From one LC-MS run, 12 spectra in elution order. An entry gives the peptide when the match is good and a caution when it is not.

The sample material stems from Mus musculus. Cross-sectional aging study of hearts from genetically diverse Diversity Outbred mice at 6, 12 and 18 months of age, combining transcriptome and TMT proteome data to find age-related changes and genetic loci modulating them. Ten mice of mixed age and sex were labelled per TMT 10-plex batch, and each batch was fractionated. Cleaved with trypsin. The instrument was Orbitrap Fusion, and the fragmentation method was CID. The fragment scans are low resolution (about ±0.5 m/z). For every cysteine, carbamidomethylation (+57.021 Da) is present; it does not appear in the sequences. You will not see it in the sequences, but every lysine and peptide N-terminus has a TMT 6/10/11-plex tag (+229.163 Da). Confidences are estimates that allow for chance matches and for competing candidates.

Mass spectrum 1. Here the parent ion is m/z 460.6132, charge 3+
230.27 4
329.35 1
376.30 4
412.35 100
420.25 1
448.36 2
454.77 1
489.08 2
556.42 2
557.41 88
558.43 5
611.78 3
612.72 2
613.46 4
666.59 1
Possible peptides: unknown

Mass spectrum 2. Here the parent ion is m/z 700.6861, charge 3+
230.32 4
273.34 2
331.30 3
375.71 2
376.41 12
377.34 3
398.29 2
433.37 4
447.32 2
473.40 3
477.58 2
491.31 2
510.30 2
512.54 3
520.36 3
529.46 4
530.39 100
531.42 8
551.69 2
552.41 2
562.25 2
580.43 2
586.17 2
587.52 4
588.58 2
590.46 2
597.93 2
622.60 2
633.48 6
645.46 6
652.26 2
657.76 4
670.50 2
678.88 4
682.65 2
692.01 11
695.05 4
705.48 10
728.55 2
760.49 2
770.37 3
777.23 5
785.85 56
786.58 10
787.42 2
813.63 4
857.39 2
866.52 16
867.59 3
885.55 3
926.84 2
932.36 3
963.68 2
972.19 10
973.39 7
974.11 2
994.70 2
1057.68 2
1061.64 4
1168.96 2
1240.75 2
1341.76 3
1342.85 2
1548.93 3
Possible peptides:
- TCVDINECVLDPGK and a sodium ion in place of a proton (+21.982 Da), position not fixed by the fragments (very likely)
From protein: Fibrillin-1 (Fbn1, Q61554)
Position in protein: 1972-1985
Ions assigned:
230.32 4 none
273.34 2 none
331.30 3 b1
375.71 2 none
376.41 12 y1
377.34 3 y1 iso1
398.29 2 none
433.37 4 y2
447.32 2 none
473.40 3 b2-H2O
477.58 2 none
491.31 2 b2
510.30 2 none
512.54 3 none
520.36 3 none
529.46 4 none
530.39 100 y3
531.42 8 y3 iso1
551.69 2 none
552.41 2 none
562.25 2 none
580.43 2 none
586.17 2 none
587.52 4 none
588.58 2 none
590.46 2 none
597.93 2 none
622.60 2 none
633.48 6 none
645.46 6 y4
652.26 2 none
657.76 4 none
670.50 2 none
678.88 4 none
682.65 2 none
692.01 11 none
695.05 4 none
705.48 10 b4
728.55 2 b10^2
760.49 2 none
770.37 3 none
777.23 5 none
785.85 56 b11^2
786.58 10 none
787.42 2 none
813.63 4 none
857.39 2 none
866.52 16 none
867.59 3 none
885.55 3 y13^2
926.84 2 none
932.36 3 none
963.68 2 none
972.19 10 none
973.39 7 none
974.11 2 none
994.70 2 none
1057.68 2 none
1061.64 4 none
1168.96 2 none
1240.75 2 none
1341.76 3 none
1342.85 2 none
1548.93 3 none

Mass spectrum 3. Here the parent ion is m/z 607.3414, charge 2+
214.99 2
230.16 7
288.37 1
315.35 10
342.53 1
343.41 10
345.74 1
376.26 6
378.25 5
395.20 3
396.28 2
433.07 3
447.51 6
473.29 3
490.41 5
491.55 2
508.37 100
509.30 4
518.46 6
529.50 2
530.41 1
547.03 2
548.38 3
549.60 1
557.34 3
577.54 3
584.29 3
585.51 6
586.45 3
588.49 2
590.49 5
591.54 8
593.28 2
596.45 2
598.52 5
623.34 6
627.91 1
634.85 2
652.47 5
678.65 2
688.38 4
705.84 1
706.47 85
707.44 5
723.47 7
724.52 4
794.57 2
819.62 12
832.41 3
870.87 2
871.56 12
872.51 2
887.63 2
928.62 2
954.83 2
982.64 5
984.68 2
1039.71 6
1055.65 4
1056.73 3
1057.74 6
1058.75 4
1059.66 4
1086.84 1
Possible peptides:
- IFTN[Deamidated]LYGR (near certain)
Calculated mass: 1212.6706 Da
Bond coverage: 7 of 7
From protein: NADH dehydrogenase [ubiquinone] flavoprotein 1, mitochondrial (Ndufv1, Q91YT0)
Position in protein: 41-48
Ions assigned:
214.99 2 none
230.16 7 none
288.37 1 none
315.35 10 a1
342.53 1 none
343.41 10 b1
345.74 1 none
376.26 6 none
378.25 5 y3-NH3
395.20 3 y3
396.28 2 none
433.07 3 none
447.51 6 none
473.29 3 none
490.41 5 b2
491.55 2 b2 iso1
508.37 100 y4
509.30 4 y4 iso1
518.46 6 none
529.50 2 none
530.41 1 none
547.03 2 none
548.38 3 none
549.60 1 none
557.34 3 none
577.54 3 none
584.29 3 none
585.51 6 none
586.45 3 none
588.49 2 none
590.49 5 none
591.54 8 b3
593.28 2 none
596.45 2 none
598.52 5 p-H2O^2
623.34 6 y5
627.91 1 none
634.85 2 none
652.47 5 none
678.65 2 none
688.38 4 none
705.84 1 none
706.47 85 b4
707.44 5 none
723.47 7 none
724.52 4 none
794.57 2 none
819.62 12 b5
832.41 3 none
870.87 2 none
871.56 12 y7
872.51 2 y7 iso1
887.63 2 none
928.62 2 none
954.83 2 none
982.64 5 b6
984.68 2 none
1039.71 6 b7
1055.65 4 none
1056.73 3 none
1057.74 6 none
1058.75 4 none
1059.66 4 none
1086.84 1 none

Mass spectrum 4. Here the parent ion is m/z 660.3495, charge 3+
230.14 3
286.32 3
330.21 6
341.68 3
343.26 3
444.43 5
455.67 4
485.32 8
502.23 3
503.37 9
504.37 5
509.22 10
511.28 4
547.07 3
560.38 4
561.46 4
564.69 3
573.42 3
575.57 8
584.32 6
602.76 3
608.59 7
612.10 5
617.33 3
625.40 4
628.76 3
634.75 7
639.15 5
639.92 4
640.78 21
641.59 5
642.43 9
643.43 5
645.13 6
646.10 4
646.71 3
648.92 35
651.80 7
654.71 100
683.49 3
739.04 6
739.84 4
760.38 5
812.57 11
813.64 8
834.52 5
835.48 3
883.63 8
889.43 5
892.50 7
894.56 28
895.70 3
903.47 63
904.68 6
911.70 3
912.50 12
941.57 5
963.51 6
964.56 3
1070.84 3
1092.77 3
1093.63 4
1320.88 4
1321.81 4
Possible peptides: unidentified

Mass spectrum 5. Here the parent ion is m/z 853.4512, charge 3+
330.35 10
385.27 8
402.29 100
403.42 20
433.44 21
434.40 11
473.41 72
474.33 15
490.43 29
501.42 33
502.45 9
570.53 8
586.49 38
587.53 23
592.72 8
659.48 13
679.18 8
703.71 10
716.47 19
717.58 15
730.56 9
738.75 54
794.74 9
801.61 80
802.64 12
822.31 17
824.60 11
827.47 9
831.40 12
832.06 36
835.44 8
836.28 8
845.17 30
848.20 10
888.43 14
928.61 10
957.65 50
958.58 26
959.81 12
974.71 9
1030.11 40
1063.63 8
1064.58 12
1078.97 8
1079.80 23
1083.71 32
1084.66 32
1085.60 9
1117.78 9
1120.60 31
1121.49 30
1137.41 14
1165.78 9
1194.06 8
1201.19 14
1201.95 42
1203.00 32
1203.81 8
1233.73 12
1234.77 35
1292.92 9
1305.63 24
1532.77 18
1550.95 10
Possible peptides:
- GDVPSVGLEGPNIDLQGPEGK plus a sodium ion in place of a proton (+21.982 Da), site not determined (toss-up)
Ions assigned:
330.35 10 y4^2
385.27 8 none
402.29 100 b2
403.42 20 b2 iso1
433.44 21 y2
434.40 11 none
473.41 72 a3
474.33 15 none
490.43 29 none
501.42 33 b3
502.45 9 b3 iso1
570.53 8 a4
586.49 38 none
587.53 23 none
592.72 8 none
659.48 13 y4
679.18 8 none
703.71 10 none
716.47 19 y5
717.58 15 none
730.56 9 none
738.75 54 y12^2
794.74 9 none
801.61 80 b14^2
802.64 12 none
822.31 17 none
824.60 11 none
827.47 9 y6-NH3
831.40 12 none
832.06 36 none
835.44 8 none
836.28 8 none
845.17 30 none
848.20 10 none
888.43 14 y15^2
928.61 10 y16-H2O^2
957.65 50 y7
958.58 26 y7 iso1
959.81 12 none
974.71 9 none
1030.11 40 none
1063.63 8 b19^2
1064.58 12 none
1078.97 8 none
1079.80 23 none
1083.71 32 b9
1084.66 32 none
1085.60 9 none
1117.78 9 none
1120.60 31 none
1121.49 30 none
1137.41 14 none
1165.78 9 none
1194.06 8 none
1201.19 14 none
1201.95 42 none
1203.00 32 none
1203.81 8 none
1233.73 12 none
1234.77 35 none
1292.92 9 none
1305.63 24 none
1532.77 18 none
1550.95 10 none

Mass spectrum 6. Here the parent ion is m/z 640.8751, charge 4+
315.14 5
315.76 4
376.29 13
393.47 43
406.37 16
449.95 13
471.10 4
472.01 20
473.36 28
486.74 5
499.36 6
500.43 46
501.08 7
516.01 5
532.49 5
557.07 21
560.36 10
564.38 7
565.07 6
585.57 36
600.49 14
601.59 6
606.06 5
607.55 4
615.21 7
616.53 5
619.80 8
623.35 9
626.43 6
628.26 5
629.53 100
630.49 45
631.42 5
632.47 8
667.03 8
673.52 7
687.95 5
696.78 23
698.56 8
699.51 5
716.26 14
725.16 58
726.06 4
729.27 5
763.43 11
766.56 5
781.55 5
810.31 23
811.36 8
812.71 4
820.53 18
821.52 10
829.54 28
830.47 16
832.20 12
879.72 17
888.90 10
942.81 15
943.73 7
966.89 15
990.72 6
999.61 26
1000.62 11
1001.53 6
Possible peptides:
- VN[Deamidated]NASLIGLGYTQTLRPGVK (toss-up)
- VNN[Deamidated]ASLIGLGYTQTLRPGVK (toss-up)
The peaks do not settle the modification site.
From protein: Non-selective voltage-gated ion channel VDAC3 (Vdac3, Q60931)
Position in protein: 237-256
Ions assigned, assuming the first:
315.14 5 none
315.76 4 none
376.29 13 y1
393.47 43 y5^2
406.37 16 none
449.95 13 y6^2
471.10 4 none
472.01 20 none
473.36 28 none
486.74 5 none
499.36 6 none
500.43 46 y7^2 or b8^2
501.08 7 none
516.01 5 none
532.49 5 y3
557.07 21 none
560.36 10 none
564.38 7 none
565.07 6 none
585.57 36 b10^2
600.49 14 none
601.59 6 none
606.06 5 none
607.55 4 none
615.21 7 none
616.53 5 none
619.80 8 none
623.35 9 none
626.43 6 none
628.26 5 none
629.53 100 y4
630.49 45 y4 iso1
631.42 5 none
632.47 8 none
667.03 8 b11^2
673.52 7 none
687.95 5 none
696.78 23 y10^2
698.56 8 none
699.51 5 none
716.26 14 b5 or y11-H2O^2
725.16 58 y11^2
726.06 4 none
729.27 5 none
763.43 11 none
766.56 5 none
781.55 5 none
810.31 23 y13^2
811.36 8 none
812.71 4 none
820.53 18 none
821.52 10 none
829.54 28 b6
830.47 16 b6 iso1
832.20 12 b14^2
879.72 17 b15-H2O^2
888.90 10 b15^2
942.81 15 none
943.73 7 none
966.89 15 y16^2 or b16^2
990.72 6 none
999.61 26 y7 or b8
1000.62 11 none
1001.53 6 none

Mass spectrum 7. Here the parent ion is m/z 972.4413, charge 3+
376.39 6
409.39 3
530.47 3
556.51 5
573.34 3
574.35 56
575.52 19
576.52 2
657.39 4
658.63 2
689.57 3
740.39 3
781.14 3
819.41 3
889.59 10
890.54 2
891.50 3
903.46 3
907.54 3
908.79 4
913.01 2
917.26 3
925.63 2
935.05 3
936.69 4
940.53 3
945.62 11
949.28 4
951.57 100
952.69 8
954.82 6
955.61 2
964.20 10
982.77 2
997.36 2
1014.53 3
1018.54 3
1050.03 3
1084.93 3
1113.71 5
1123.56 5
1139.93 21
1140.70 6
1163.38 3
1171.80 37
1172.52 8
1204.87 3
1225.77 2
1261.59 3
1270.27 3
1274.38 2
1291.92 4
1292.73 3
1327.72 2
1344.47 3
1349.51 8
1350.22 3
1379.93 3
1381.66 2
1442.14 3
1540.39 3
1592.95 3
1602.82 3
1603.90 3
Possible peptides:
- M[Oxidation]SEMCEVLVYDSWEAEDPTK with a sodium ion in place of a proton (+21.982 Da); the site is not settled (toss-up)
- MSEM[Oxidation]CEVLVYDSWEAEDPTK plus a sodium ion in place of a proton (+21.982 Da), site not determined (long shot)
The peaks do not settle the modification site.
From protein: NADH dehydrogenase [ubiquinone] 1 alpha subcomplex subunit 10, mitochondrial (Ndufa10, Q99LC3)
Position in protein: 249-268
Ions assigned, assuming the first:
376.39 6 y1
409.39 3 none
530.47 3 none
556.51 5 y3-H2O
573.34 3 none
574.35 56 y3
575.52 19 y3 iso1
576.52 2 none
657.39 4 none
658.63 2 none
689.57 3 y4
740.39 3 none
781.14 3 none
819.41 3 none
889.59 10 y6
890.54 2 y6 iso1
891.50 3 none
903.46 3 none
907.54 3 none
908.79 4 none
913.01 2 none
917.26 3 none
925.63 2 none
935.05 3 none
936.69 4 none
940.53 3 none
945.62 11 none
949.28 4 none
951.57 100 y14^2
952.69 8 none
954.82 6 none
955.61 2 none
964.20 10 none
982.77 2 none
997.36 2 none
1014.53 3 none
1018.54 3 y7
1050.03 3 none
1084.93 3 none
1113.71 5 none
1123.56 5 none
1139.93 21 none
1140.70 6 none
1163.38 3 none
1171.80 37 b17^2
1172.52 8 none
1204.87 3 y8
1225.77 2 b8
1261.59 3 none
1270.27 3 y19^2
1274.38 2 none
1291.92 4 y9
1292.73 3 y9 iso1
1327.72 2 none
1344.47 3 none
1349.51 8 none
1350.22 3 none
1379.93 3 none
1381.66 2 none
1442.14 3 none
1540.39 3 none
1592.95 3 none
1602.82 3 none
1603.90 3 none

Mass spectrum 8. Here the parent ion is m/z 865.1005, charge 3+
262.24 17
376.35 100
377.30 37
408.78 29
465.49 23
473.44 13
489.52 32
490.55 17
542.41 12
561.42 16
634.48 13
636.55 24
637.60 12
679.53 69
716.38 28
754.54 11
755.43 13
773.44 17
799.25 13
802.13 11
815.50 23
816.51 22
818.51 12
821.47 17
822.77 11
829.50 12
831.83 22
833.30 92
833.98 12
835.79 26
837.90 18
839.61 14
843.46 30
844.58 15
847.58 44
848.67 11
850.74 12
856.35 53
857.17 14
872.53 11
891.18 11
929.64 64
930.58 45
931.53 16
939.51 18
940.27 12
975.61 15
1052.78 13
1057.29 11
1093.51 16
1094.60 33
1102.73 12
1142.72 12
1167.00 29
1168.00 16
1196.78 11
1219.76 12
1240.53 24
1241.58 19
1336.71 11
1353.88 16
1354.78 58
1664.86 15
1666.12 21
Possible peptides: unknown

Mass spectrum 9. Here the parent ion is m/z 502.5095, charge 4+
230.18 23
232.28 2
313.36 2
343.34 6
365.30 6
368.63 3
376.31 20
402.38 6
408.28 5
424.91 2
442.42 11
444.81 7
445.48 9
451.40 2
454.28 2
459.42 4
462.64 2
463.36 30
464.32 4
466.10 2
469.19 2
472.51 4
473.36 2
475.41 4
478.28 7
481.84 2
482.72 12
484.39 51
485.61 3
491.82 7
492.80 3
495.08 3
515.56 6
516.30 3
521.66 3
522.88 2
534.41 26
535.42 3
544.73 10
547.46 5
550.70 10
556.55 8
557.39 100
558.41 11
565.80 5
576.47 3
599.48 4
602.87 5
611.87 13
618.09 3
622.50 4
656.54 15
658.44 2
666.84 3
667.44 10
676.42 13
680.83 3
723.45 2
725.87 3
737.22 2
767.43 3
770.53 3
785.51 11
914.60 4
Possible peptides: no peptide assigned

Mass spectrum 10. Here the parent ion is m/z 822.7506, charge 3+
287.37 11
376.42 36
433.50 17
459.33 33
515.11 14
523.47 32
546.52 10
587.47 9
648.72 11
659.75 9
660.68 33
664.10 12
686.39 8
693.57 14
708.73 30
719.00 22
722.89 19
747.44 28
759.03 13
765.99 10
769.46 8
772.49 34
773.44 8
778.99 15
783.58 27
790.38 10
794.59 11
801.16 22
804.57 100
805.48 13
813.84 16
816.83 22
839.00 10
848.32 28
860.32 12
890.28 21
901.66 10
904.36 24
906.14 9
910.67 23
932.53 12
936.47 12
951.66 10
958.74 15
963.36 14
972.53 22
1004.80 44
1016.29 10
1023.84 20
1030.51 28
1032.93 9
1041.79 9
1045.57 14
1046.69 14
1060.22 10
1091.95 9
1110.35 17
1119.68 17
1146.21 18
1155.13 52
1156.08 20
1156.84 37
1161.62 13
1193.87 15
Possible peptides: unidentified

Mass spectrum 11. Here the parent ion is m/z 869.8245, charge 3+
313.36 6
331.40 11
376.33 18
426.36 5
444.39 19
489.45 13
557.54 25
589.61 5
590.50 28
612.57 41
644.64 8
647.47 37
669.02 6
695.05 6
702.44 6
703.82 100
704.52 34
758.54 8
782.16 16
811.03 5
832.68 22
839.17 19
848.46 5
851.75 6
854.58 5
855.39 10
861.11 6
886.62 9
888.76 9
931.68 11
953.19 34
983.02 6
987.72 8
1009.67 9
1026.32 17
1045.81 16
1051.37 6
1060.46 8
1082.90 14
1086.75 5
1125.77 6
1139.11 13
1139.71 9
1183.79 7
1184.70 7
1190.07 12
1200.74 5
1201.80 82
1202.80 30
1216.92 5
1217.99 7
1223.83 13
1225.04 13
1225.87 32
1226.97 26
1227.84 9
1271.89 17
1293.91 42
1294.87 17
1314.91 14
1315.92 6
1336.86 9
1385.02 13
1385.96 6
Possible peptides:
- TILSNQTVDIPENVEITLK with a sodium ion in place of a proton (+21.982 Da) (unlocalised) (very likely)
Ions assigned:
313.36 6 none
331.40 11 b1
376.33 18 y1
426.36 5 b2-H2O
444.39 19 b2
489.45 13 y2
557.54 25 b3
589.61 5 none
590.50 28 y3
612.57 41 b9^2
644.64 8 b4
647.47 37 none
669.02 6 b10^2
695.05 6 none
702.44 6 none
703.82 100 y4
704.52 34 none
758.54 8 b5
782.16 16 b12^2
811.03 5 y12^2
832.68 22 y5
839.17 19 b13^2
848.46 5 none
851.75 6 none
854.58 5 none
855.39 10 none
861.11 6 none
886.62 9 b6
888.76 9 b14^2
931.68 11 y6
953.19 34 b15^2
983.02 6 none
987.72 8 b7
1009.67 9 b16^2
1026.32 17 y16^2
1045.81 16 y7
1051.37 6 b17-H2O^2
1060.46 8 b17^2
1082.90 14 y17^2
1086.75 5 b8
1125.77 6 none
1139.11 13 y18^2
1139.71 9 none
1183.79 7 none
1184.70 7 none
1190.07 12 none
1200.74 5 none
1201.80 82 none
1202.80 30 none
1216.92 5 none
1217.99 7 none
1223.83 13 b9
1225.04 13 none
1225.87 32 none
1226.97 26 none
1227.84 9 none
1271.89 17 y9
1293.91 42 none
1294.87 17 none
1314.91 14 none
1315.92 6 none
1336.86 9 b10
1385.02 13 y10
1385.96 6 y10 iso1

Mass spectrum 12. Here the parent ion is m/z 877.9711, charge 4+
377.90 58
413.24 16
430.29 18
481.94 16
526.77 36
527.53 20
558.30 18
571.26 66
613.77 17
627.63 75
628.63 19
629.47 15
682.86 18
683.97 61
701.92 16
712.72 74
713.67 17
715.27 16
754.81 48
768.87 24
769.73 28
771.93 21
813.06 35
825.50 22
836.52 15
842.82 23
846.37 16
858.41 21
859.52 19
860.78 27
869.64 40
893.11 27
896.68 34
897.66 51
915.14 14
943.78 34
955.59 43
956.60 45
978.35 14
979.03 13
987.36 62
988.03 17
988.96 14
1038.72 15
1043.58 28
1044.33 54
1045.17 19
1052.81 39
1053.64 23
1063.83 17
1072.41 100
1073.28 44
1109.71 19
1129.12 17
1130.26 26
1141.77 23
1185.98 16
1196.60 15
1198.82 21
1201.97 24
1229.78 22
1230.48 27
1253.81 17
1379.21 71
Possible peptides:
- VRGPDAAPFLLGLSTNELPLSGPPTGAAQPSAR plus a sodium ion in place of a proton (+21.982 Da), site not determined (very likely)
From protein: Iron-sulfur cluster assembly factor IBA57, mitochondrial (Iba57, Q8CAK1)
Position in protein: 61-93
Ions assigned:
377.90 58 b5^2
413.24 16 none
430.29 18 y4
481.94 16 none
526.77 36 none
527.53 20 none
558.30 18 y5
571.26 66 b9^2
613.77 17 none
627.63 75 b10^2
628.63 19 none
629.47 15 none
682.86 18 none
683.97 61 b11^2
701.92 16 none
712.72 74 b12^2
713.67 17 none
715.27 16 none
754.81 48 b5
768.87 24 none
769.73 28 none
771.93 21 none
813.06 35 none
825.50 22 b6
836.52 15 none
842.82 23 none
846.37 16 none
858.41 21 y9
859.52 19 none
860.78 27 none
869.64 40 none
893.11 27 y18^2
896.68 34 b7
897.66 51 none
915.14 14 none
943.78 34 y19^2
955.59 43 y10
956.60 45 none
978.35 14 none
979.03 13 none
987.36 62 y20^2
988.03 17 none
988.96 14 none
1038.72 15 none
1043.58 28 none
1044.33 54 none
1045.17 19 none
1052.81 39 y11
1053.64 23 y11 iso1
1063.83 17 none
1072.41 100 y22^2
1073.28 44 none
1109.71 19 y12
1129.12 17 none
1130.26 26 none
1141.77 23 none
1185.98 16 none
1196.60 15 y13
1198.82 21 none
1201.97 24 none
1229.78 22 none
1230.48 27 none
1253.81 17 b10
1379.21 71 none